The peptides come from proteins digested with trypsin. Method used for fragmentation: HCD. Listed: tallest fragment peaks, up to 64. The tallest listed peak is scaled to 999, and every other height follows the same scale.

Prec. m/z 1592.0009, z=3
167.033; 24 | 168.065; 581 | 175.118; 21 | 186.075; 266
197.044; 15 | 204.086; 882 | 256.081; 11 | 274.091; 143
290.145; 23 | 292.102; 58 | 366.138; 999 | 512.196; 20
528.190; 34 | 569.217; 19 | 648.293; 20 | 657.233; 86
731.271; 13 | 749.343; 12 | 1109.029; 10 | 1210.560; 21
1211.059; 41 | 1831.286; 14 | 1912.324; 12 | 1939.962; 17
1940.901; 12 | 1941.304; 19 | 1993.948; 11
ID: unidentified
Precursor neutral mass: 4772.981 Da